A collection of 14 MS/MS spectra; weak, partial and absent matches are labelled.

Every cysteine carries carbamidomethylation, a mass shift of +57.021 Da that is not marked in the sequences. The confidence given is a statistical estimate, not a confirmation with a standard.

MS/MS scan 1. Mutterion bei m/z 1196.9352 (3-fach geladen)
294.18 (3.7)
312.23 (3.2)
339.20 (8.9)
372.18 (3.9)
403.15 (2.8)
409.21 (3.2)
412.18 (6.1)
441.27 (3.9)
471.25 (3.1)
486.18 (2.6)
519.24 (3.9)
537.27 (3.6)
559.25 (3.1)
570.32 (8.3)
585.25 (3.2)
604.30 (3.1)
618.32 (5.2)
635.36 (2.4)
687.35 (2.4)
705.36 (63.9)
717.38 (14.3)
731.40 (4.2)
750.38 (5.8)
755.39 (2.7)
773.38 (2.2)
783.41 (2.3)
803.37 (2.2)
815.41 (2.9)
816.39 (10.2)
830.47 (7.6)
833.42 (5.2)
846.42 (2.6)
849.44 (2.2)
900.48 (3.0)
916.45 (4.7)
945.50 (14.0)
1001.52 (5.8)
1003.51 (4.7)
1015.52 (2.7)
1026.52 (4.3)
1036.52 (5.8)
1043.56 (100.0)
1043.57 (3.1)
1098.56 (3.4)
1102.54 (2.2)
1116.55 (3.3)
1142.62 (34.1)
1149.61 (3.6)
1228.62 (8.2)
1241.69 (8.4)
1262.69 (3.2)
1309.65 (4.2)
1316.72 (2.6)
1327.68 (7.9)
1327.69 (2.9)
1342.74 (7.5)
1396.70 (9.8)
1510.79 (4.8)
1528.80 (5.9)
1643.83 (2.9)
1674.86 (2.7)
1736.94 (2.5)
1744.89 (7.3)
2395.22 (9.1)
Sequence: no confident match

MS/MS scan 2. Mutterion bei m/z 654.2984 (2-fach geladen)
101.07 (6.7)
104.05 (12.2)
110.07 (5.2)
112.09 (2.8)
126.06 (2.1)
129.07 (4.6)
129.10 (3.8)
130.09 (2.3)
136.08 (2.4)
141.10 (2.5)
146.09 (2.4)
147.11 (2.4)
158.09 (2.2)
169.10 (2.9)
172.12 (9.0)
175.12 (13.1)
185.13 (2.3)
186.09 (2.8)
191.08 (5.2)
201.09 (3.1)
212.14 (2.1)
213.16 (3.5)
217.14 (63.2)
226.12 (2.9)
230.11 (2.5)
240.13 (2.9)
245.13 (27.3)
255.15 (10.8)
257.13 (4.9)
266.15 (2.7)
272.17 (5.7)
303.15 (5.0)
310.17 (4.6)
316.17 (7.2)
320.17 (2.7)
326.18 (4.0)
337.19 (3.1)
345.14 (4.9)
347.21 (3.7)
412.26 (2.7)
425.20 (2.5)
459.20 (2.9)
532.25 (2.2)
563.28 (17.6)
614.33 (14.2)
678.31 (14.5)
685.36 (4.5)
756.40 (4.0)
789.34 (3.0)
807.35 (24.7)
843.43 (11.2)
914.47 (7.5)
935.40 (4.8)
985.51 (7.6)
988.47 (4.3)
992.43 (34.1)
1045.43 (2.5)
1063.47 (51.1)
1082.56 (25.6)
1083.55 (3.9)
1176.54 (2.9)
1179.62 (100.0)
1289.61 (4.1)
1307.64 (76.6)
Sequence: not identified

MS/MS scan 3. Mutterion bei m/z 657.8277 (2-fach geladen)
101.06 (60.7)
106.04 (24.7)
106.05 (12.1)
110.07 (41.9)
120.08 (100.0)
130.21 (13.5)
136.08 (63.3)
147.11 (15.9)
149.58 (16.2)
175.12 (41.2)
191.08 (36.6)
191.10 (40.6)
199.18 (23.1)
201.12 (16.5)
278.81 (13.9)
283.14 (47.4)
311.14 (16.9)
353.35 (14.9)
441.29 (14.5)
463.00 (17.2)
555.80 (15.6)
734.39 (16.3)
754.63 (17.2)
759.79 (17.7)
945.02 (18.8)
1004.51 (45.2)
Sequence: no confident match

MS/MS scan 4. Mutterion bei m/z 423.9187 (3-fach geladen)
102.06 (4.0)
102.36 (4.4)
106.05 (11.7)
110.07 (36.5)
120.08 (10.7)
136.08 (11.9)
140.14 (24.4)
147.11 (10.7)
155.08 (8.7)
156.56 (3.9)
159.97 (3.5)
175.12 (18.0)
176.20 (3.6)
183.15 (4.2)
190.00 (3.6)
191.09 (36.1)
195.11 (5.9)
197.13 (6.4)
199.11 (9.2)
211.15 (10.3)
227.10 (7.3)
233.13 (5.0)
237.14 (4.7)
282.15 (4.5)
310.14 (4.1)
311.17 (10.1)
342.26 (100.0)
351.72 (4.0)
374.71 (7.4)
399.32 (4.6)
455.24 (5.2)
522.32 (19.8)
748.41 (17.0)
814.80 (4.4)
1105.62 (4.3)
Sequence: no peptide assigned

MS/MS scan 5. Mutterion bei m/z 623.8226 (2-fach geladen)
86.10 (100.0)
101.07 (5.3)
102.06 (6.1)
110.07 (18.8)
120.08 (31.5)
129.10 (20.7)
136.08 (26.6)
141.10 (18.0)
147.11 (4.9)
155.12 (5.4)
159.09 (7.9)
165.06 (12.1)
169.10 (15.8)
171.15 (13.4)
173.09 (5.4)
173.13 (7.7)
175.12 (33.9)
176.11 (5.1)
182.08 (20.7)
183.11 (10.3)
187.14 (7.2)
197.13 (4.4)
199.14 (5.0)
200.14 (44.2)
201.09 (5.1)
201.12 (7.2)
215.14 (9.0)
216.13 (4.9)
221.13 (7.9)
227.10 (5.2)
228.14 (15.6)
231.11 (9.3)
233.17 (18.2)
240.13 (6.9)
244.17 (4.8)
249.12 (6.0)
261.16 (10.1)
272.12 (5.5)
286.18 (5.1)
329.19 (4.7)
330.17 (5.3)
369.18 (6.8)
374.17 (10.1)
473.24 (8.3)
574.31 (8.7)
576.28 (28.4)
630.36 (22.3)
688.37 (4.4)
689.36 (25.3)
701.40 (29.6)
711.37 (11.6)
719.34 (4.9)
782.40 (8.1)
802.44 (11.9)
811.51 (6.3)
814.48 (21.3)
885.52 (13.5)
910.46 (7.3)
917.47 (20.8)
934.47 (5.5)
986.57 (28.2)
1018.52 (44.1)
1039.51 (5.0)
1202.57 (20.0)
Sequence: unassigned

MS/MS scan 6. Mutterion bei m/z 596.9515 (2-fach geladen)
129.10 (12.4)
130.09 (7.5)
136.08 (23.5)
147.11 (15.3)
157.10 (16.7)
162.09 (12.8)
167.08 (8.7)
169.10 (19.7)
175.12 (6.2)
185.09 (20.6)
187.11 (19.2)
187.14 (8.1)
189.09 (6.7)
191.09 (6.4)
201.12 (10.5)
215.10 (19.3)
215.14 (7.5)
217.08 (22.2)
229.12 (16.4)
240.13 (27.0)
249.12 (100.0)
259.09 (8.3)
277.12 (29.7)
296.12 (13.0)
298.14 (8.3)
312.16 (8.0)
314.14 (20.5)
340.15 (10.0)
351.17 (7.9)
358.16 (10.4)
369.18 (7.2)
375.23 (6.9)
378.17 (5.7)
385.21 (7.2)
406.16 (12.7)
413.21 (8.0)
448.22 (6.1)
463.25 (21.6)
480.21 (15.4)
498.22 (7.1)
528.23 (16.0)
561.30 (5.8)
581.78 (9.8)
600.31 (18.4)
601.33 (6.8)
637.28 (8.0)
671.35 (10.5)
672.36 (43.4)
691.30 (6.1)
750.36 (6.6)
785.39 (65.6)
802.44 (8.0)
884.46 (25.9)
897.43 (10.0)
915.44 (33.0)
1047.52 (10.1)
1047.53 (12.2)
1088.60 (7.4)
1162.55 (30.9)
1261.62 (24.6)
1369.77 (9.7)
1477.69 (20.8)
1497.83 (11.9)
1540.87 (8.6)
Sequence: no peptide assigned

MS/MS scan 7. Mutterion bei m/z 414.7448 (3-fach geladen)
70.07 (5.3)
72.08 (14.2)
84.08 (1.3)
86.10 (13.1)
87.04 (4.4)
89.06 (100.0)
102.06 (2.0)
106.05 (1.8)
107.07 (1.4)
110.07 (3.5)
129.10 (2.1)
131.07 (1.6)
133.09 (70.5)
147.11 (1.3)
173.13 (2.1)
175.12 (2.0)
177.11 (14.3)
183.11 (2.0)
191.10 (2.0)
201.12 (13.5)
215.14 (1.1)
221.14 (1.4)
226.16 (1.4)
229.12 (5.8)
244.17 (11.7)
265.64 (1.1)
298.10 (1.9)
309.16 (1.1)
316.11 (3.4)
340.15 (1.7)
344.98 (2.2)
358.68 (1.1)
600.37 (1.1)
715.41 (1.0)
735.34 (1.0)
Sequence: no peptide assigned

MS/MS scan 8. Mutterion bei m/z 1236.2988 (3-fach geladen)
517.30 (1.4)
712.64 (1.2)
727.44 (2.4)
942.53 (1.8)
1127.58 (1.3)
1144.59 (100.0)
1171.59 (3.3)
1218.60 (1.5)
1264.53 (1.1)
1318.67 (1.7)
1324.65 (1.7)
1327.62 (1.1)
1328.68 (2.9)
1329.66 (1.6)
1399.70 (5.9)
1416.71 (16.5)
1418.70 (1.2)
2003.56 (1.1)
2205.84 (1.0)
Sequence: no confident match

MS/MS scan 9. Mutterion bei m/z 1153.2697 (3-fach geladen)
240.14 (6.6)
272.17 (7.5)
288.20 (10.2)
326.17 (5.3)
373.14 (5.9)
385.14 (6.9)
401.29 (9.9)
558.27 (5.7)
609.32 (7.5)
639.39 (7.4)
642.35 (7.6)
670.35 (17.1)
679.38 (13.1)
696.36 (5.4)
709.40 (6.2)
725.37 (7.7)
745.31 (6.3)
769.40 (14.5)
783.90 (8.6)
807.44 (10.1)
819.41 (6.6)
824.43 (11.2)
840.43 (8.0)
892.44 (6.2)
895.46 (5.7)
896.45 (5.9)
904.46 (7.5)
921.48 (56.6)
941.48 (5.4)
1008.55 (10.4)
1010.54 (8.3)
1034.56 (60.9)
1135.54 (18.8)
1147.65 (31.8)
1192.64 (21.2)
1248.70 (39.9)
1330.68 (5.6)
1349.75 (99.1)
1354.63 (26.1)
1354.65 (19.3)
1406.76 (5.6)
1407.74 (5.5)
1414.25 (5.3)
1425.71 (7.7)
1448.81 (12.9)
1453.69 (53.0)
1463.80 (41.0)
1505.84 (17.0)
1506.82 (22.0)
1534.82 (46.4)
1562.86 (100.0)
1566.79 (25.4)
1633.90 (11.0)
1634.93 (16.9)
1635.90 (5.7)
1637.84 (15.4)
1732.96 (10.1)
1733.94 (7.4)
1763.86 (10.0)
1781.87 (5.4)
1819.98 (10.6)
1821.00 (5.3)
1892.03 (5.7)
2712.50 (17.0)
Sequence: none found

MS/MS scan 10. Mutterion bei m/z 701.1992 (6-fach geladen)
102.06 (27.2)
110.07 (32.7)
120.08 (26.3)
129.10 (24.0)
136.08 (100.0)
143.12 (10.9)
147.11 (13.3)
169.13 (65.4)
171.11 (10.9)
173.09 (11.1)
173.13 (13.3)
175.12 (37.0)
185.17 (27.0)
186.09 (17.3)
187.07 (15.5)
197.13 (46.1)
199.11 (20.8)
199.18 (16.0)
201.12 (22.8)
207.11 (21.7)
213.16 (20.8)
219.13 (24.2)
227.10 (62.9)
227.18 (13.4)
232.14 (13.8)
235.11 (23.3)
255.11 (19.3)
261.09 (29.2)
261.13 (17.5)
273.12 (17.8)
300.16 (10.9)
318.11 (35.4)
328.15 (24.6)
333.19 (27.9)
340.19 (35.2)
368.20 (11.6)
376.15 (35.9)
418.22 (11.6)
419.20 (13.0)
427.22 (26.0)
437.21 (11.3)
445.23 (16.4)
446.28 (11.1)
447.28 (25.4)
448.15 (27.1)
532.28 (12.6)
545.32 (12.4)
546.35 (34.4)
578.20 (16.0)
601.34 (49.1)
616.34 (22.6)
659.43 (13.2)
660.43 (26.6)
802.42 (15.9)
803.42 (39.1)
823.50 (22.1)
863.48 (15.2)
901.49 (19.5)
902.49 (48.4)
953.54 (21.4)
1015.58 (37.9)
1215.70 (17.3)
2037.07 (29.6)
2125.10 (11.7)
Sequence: ATYTLPELPYDYSALAPVISPEIIELHHDKHHAAYVK - 0.60 / something unlisted - 0.40
Annotation: 102.06 imm. E | 110.07 imm. H | 129.10 y1-H2O | 136.08 imm. Y | 147.11 y1 | 173.09 b2 | 419.20 b4-H2O | 437.21 b4 | 532.28 b5-H2O | 2037.07 y17

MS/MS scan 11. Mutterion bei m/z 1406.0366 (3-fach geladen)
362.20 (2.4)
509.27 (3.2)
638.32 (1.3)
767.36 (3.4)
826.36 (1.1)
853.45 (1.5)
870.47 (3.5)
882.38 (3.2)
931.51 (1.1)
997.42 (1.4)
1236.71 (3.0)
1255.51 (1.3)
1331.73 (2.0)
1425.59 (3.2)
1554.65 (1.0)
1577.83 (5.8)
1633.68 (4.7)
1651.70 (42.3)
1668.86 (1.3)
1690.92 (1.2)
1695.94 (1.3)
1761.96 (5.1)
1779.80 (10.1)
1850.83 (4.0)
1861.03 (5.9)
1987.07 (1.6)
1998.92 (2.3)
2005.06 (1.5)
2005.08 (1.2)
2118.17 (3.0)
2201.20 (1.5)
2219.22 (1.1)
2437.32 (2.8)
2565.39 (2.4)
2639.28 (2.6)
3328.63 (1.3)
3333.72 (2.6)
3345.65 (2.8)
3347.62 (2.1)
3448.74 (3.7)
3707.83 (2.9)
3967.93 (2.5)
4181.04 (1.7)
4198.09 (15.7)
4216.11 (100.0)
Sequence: LVNQSTNLPLRPEDIAVGSLTFAKPEGLEEDDEEFNTK - 0.99
Chemical formula: C184H291N47O66
Species: Streptomyces rimosus
Order not shown by the fragments: L1-L8, P9-R11, P12-D14, G18-S19, G27-L28, N36-K38
Annotation: 362.20 y3 | 509.27 y4 | 638.32 y5 | 767.36 y6 | 826.36 y14^2+ | 853.45 b8-NH3 | 870.47 b8 | 882.38 y7 | 997.42 y8 | 1236.71 b11 | 1255.51 y10 | 1331.73 b25^2+ | 1425.59 y12 | 1554.65 y13 | 1577.83 b14 | 1633.68 y14-H2O | 1651.70 y14 | 1690.92 b15 | 1761.96 b16 | 1779.80 y15 | 1850.83 y16 | 1861.03 b17 | 1987.07 b19-H2O | 2005.08 b19 | 2118.17 b20 | 2201.20 b21-H2O | 2219.22 b21 | 2437.32 b23 | 2565.39 b24 | 2639.28 y24 | 3328.63 y30-H2O | 3707.83 b34 | 4216.11 precursor

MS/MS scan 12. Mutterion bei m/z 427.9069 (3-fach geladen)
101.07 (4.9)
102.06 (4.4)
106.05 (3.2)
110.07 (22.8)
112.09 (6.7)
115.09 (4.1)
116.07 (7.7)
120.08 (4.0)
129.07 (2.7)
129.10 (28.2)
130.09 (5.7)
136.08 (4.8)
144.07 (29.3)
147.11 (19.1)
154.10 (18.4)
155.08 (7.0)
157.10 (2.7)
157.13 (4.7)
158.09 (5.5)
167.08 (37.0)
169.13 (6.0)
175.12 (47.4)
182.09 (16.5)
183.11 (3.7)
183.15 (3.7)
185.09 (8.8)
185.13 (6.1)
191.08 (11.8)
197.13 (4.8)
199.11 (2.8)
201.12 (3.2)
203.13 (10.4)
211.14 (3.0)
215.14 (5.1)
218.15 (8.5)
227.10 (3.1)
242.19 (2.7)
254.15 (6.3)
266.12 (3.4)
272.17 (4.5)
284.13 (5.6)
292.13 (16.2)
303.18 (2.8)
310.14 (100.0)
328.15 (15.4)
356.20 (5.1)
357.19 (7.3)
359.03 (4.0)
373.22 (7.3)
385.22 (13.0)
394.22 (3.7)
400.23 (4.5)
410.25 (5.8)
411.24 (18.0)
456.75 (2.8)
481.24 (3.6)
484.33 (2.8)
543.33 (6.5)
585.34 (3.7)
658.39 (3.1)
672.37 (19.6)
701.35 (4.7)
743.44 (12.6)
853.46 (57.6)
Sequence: no confident match

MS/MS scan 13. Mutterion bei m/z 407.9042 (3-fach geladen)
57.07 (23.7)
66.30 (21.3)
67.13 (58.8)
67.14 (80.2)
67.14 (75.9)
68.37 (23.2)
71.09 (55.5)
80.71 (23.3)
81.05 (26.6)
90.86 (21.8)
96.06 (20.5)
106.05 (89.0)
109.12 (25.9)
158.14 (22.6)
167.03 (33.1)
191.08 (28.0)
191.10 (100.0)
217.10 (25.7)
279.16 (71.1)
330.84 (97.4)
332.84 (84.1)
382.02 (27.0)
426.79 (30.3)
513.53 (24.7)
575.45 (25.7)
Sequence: no peptide assigned

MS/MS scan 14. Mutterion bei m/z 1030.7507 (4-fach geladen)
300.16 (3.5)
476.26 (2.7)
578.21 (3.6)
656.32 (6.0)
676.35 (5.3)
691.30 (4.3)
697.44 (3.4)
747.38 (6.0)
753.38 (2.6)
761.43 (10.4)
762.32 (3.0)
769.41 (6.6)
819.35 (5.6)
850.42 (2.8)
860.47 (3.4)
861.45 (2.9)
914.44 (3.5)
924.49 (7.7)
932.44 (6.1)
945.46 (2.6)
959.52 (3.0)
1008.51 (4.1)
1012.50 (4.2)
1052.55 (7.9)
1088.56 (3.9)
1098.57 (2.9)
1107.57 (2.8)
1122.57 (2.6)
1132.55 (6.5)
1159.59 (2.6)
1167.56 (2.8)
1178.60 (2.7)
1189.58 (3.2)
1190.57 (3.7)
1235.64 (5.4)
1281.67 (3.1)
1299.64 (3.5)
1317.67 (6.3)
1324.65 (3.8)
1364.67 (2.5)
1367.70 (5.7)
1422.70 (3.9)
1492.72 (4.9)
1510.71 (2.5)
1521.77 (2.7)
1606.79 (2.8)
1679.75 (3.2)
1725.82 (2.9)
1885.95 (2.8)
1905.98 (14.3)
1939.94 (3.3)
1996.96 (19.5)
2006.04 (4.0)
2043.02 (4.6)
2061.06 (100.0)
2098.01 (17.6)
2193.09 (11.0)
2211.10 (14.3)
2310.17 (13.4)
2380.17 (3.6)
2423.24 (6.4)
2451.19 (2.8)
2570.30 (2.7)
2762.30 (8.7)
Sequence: M(+15.99)DTDVLAGLEAGMETFLVLTGLTSQDDIDQYPYRPTK - 0.99
Chemical formula: C180H283N43O63S2
Species: Streptomyces rimosus
Order not shown by the fragments: M1-V5, E10-T15, L22-T23, S24-Q25, D26-I28, P32-K37
Annotation: 300.16 internal GLE | 578.21 b5 | 691.30 b6 | 761.43 y6 | 762.32 b7 | 819.35 b8 | 924.49 y7 | 932.44 b9 | 1052.55 y8 | 1167.56 y9 | 1492.72 y12-H2O | 1510.71 y12 | 1725.82 y14 | 1939.94 y16 | 1996.96 y17 | 2098.01 y18 | 2193.09 y19-H2O | 2211.10 y19 | 2310.17 y20 | 2423.24 y21 | 2570.30 y22

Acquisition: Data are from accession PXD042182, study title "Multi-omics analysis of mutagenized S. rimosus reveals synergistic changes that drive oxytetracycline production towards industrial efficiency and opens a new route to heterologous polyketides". Sample source (organism): Streptomyces rimosus subsp. rimosus. Digested with trypsin. The spectra were recorded on Q Exactive HF. Note that fragments of known charge are reported as if singly charged.